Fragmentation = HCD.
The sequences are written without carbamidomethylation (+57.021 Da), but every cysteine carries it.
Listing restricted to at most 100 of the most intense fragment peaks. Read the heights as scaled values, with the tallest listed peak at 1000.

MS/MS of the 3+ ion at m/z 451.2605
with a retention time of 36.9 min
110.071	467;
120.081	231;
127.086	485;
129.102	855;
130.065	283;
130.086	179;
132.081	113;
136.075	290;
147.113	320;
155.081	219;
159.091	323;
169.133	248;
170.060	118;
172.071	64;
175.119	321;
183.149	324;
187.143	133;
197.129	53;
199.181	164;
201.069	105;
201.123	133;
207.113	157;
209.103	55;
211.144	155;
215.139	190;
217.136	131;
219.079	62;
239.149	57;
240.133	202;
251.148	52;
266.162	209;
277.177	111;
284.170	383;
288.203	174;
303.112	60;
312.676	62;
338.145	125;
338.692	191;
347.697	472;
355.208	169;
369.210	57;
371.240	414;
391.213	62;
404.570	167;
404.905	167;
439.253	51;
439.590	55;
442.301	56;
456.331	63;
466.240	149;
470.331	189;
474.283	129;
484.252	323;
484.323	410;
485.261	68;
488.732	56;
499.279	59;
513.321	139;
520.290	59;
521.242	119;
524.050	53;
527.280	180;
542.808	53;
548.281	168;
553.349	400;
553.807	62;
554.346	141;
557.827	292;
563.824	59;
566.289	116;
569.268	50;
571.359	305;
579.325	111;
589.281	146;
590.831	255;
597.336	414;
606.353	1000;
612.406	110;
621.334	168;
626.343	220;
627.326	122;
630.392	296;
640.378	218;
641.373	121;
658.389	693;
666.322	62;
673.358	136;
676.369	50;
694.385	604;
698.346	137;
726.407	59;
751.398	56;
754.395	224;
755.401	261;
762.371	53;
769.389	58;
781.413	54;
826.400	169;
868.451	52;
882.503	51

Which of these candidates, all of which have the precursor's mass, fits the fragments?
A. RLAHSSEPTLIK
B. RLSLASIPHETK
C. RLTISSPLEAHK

C, sequence RLTISSPLEAHK. Looking at matched b and y ions, we get 2 for A, 2 for B and 14 for C.

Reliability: confident
Fragment ions: imm H at 110.071, b2-NH3 2+ at 127.086, y1-H2O at 129.102, y1-NH3 at 130.086, y1 at 147.113, y2-H2O at 266.162, b5-H2O 2+ at 277.177, y2 at 284.170, internal EAH at 338.145, y6-H2O 2+ at 338.692, y6 2+ at 347.697, y3 at 355.208, b3 at 371.240, y7 2+ at 391.213, a4 at 456.331, y4-H2O at 466.240, y4 at 484.252, b4 at 484.323, internal PLEAH at 548.281, b5-H2O at 553.349, b5 at 571.359, y5-H2O at 579.325, y5 at 597.336, a6 at 630.392, b6-H2O at 640.378, b6 at 658.389, y6-H2O at 676.369, y6 at 694.385, y7 at 781.413, y8 at 868.451